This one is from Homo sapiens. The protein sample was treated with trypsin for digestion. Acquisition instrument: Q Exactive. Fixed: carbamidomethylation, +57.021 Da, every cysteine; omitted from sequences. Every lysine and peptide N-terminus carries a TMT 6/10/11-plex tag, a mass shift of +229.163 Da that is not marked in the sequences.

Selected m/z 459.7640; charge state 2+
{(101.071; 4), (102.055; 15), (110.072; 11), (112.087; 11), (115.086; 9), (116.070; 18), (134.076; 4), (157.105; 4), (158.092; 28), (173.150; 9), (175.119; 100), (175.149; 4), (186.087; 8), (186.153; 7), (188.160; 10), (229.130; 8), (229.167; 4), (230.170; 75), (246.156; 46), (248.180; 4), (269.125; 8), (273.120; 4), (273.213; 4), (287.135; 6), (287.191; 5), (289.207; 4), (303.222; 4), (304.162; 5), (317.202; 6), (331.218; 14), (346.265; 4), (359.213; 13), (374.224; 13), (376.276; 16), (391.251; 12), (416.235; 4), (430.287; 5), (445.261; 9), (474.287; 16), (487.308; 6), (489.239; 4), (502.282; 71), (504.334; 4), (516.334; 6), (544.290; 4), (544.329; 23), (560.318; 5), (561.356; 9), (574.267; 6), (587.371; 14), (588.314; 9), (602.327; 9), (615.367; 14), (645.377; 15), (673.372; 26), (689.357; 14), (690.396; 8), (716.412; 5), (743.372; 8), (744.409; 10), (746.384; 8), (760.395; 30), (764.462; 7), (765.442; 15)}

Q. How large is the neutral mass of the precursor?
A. Using (m/z − 1.00728) × 2, the mass is 917.513 Da.

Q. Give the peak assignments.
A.
175.119,y1 +R
246.156,y2 +A
489.239,y5 +GGE
588.314,y6 +V
331.218,b1 +T
430.287,b2 +V
487.308,b3 +G
544.329,b4 +G
673.372,b5 +E
744.409,b6 +A
158.092,y1-NH3
229.130,y2-NH3
303.222,a1
516.334,a4
645.377,a5
716.412,a6
102.055,immonium E
112.087,immonium R-NH3
230.170,cleaved tag

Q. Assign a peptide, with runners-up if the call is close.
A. TVGGEAR
Probability: 95%

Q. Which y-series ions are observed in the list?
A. y1, y2, y5 and y6.

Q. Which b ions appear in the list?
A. b1, b2, b3, b4, b5 and b6.

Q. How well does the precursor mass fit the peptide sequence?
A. The calculated m/z comes out at 459.7639, for an error of +0.1 ppm.